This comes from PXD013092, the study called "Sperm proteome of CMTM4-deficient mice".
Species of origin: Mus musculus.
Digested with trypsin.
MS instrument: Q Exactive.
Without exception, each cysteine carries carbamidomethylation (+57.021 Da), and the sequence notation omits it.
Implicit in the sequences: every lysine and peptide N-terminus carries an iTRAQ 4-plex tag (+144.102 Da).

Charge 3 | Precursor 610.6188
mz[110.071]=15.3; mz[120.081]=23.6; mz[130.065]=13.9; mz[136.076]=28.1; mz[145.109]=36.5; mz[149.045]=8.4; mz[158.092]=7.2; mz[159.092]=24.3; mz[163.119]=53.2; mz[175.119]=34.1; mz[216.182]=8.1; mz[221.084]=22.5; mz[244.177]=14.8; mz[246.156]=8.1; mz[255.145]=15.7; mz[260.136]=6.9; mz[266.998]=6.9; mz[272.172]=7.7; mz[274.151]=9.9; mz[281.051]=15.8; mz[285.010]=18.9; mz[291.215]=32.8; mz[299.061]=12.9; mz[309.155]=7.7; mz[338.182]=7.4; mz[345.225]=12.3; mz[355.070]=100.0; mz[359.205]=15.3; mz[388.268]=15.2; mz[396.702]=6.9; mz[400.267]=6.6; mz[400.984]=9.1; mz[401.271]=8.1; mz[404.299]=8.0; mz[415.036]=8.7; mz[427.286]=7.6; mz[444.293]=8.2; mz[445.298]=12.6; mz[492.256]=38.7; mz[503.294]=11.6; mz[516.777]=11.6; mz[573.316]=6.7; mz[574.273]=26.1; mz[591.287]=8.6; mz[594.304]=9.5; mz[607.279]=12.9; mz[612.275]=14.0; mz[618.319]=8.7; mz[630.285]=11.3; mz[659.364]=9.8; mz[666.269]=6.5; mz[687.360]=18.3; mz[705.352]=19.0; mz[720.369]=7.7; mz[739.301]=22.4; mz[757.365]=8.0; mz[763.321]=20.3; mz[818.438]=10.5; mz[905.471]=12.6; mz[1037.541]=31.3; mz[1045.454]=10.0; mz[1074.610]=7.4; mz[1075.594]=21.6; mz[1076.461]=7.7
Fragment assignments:
175.12,y1
503.29,y4
618.32,y5
705.35,y6
818.44,y7
905.47,y8
260.14,b1
739.30,b5
158.09,y1-NH3
136.08,Imm-Y
159.09,Imm-W
145.11,whole tag
Best candidate: DYSNDWSLSDTVQR
Confidence in the match: 99%
Precursor error: -0.2 ppm; Intensity explained: 21%; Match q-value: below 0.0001; Protein match: Spermatogenesis-defective protein 39 homolog (Vipas39, Q8BGQ1)